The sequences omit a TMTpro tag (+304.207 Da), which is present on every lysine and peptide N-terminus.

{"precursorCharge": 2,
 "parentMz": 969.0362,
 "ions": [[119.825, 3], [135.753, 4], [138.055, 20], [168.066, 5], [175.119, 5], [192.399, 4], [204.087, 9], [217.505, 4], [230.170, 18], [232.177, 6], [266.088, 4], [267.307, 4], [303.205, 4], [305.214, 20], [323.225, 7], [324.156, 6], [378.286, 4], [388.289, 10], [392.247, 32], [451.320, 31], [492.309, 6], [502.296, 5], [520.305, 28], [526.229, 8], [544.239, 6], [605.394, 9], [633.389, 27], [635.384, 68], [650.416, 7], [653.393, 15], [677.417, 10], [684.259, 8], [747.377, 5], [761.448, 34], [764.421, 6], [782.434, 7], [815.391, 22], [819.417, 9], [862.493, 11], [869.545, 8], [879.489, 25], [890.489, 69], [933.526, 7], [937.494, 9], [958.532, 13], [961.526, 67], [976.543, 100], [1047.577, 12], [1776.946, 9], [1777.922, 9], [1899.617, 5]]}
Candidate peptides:
* SQLQEAPPEW(+15.99)K - very likely, 90%
Chemical formula: C75[13C]14H139N17[15N]4O26
Mass error: +1.4 ppm
Matched intensity: 73%
Cleavages seen: 10 of 10
Source protein: Fibrinogen alpha chain (Fga, E9PV24)
Residues: 240-250
Organism: Mus musculus
Observed mass: 1936.058 Da
Fragment matches: 451.320 y1, 653.393 y2, 782.434 y3, 879.489 y4, 976.543 y5, 1047.577 y6, 392.247 b1, 520.305 b2, 633.389 b3, 761.448 b4, 890.489 b5, 961.526 b6, 635.384 y2-H2O, 764.421 y3-H2O, 958.532 y5-H2O, 502.296 b2-H2O, 492.309 a2, 605.394 a3, 862.493 a5, 933.526 a6, 324.156 PPE internal, 526.229 PPEW(+15.99) internal, 305.214 intact tag

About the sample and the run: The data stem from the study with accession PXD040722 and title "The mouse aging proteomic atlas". Organism(s): Mus musculus. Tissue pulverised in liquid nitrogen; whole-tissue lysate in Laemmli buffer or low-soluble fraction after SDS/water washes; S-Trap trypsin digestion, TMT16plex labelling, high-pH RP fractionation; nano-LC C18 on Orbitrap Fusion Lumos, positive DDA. Conditions of this sample: strain: C57BL/6J; genotype: wild type; mixed in run: ages 6, 15, 24 and 30 months. The proteins were cleaved with trypsin. Mass spectrometer used: Orbitrap Fusion Lumos.